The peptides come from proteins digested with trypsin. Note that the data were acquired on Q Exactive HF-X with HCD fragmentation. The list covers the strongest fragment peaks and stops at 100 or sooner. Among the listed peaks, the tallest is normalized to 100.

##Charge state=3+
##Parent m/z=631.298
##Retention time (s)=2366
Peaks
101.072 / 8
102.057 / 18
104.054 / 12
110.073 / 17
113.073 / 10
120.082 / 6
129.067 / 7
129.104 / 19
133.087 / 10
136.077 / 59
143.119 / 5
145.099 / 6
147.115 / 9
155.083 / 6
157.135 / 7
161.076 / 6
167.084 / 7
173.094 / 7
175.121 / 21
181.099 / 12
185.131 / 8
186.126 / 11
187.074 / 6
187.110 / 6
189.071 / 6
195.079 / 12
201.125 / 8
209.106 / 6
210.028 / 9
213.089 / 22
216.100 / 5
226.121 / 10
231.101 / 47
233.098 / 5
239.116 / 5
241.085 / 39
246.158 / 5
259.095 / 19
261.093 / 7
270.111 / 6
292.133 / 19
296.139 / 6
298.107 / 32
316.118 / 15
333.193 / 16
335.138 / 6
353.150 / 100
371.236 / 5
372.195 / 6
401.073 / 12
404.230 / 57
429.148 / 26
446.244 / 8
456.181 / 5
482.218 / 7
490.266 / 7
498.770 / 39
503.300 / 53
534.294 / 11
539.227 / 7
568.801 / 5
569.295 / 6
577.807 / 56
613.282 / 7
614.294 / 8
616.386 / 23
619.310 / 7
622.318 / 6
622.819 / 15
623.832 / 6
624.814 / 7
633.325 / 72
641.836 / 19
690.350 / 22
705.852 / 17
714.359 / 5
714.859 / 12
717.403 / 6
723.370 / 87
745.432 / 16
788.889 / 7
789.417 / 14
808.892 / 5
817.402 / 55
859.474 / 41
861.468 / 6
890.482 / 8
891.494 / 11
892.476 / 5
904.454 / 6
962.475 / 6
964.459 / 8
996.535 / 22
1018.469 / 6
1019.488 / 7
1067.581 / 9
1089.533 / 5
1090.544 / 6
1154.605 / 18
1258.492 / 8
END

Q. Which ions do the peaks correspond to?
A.
- y1, 175.12
- y2, 246.16
- y3, 333.19
- y4, 404.23
- y5, 503.30
- y6, 616.39
- y7, 745.43
- y8, 859.47
- y9, 996.54
- y9++, 498.77
- y10, 1067.58
- y10++, 534.29
- y11, 1154.61
- y11++, 577.81
- y12++, 641.84
- y13++, 723.37
- y14++, 788.89
- y15++, 817.40
- b2, 259.10
- b3, 316.12
- y11-H2O++, 568.80
- y11-NH3++, 569.30
- y12-NH3++, 633.33
- y13-H2O++, 714.36
- y13-NH3++, 714.86
- y15-NH3++, 808.89
- b2-H2O, 241.09
- b3-H2O, 298.11
- b4-H2O, 429.15
- b11-H2O, 1258.49
- a1, 102.06
- a2, 231.10
- internal-GM-CO, 161.08
- internal-EG, 187.07
- internal-GM, 189.07
- internal-AH, 209.11
- internal-QS, 216.10
- internal-YQ, 292.13
- internal-SAH, 296.14
- internal-LVAS, 371.24
- imm(Q), 101.07
- imm(M), 104.05
- imm(H), 110.07
- imm(Y), 136.08

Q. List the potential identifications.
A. EEGMYQSAHNELVASAR
Certainty: 99%
Competing matches: none